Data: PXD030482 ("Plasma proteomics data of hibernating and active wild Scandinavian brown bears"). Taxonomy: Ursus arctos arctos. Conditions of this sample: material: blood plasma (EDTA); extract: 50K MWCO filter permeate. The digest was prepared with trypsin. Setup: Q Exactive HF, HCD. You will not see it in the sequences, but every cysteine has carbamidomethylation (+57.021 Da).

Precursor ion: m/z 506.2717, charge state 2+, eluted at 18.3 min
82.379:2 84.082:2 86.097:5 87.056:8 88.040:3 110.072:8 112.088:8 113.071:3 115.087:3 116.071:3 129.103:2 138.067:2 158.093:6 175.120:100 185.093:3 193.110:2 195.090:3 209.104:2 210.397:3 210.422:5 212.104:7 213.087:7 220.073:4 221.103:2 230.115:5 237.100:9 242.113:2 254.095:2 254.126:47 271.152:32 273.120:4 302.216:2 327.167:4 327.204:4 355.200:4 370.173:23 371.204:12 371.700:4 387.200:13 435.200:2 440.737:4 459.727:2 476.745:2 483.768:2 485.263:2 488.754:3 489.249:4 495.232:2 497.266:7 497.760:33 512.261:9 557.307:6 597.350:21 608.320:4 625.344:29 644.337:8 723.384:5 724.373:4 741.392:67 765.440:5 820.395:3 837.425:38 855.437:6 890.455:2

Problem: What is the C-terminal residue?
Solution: Arginine (R).

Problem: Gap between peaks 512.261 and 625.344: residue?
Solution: The match is leucine or isoleucine (L/I): gap 113.083, residue mass 113.084.

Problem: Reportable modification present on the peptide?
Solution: No, none.

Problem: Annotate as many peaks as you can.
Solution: 175.12 is y1, 387.20 is y3, 557.31 is y5, 644.34 is y6, 741.39 is y7, 271.15 is b2, 512.26 is b5, 625.34 is b6, 837.43 is b8, 158.09 is y1-NH3, 273.12 is y2-NH3, 370.17 is y3-NH3, 723.38 is y7-H2O, 440.74 is y8-NH3 2+, 254.13 is b2-NH3, 495.23 is b5-NH3, 608.32 is b6-NH3, 820.40 is b8-NH3, 87.06 is a1, 597.35 is a6, 497.27 is prec-H2O 2+, 497.76 is prec-NH3 2+, 185.09 is internal PS, 213.09 is internal PD, 242.11 is internal PSG, 355.20 is internal PSGI, 86.10 is imm. L/I, 88.04 is imm. D, 112.09 is imm. R-NH3

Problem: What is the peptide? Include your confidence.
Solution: NRPSGIPDR
Confidence in the match: almost certain, 99%

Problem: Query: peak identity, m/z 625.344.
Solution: m/z 625.344 is b6: the first 6 residues (NRPSGI), charge 1+.

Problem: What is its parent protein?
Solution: Ig-like domain-containing protein (A0A452QAA2, Ursus americanus), residues 74 to 82 (not unique: other genes encoding it, 17).